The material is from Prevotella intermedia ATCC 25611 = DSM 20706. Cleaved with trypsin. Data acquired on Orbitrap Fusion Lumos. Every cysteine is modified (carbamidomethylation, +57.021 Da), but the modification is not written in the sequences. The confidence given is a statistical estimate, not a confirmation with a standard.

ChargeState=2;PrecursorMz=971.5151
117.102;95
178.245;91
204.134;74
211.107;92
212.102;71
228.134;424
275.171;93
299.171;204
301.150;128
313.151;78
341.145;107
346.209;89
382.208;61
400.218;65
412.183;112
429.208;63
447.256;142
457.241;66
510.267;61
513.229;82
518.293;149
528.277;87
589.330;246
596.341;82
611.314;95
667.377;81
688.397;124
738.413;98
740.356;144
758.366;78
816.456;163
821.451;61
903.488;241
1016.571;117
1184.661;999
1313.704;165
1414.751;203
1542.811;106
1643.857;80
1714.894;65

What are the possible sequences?
VQATGATEPALSGAVAATAAGK
Probability: 99%
Not ruled out: -

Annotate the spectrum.
204.134 -> y2+ | 275.171 -> y3+ | 346.209 -> y4+ | 447.256 -> y5+ | 518.293 -> y6+ | 589.330 -> y7+ | 688.397 -> y8+ | 816.456 -> y10+ | 903.488 -> y11+ | 1016.571 -> y12+ | 1184.661 -> y14+ | 1313.704 -> y15+ | 1414.751 -> y16+ | 1542.811 -> y18+ | 1643.857 -> y19+ | 1714.894 -> y20+ | 228.134 -> b2+ | 299.171 -> b3+ | 400.218 -> b4+ | 457.241 -> b5+ | 528.277 -> b6+ | 758.366 -> b8+ | 211.107 -> b2-NH3+ | 382.208 -> b4-H2O+ | 510.267 -> b6-H2O+ | 611.314 -> b7-H2O+ | 740.356 -> b8-H2O+ | 301.150 -> internal-QAT

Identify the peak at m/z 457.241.
The peak at m/z 457.241 belongs to b5+, i.e. the first 5 residues (VQATG), charge 1+.

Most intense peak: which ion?
At m/z 1184.661 the ion is y14+, which denotes the last 14 residues (PALSGAVAATAAGK), charge 1+.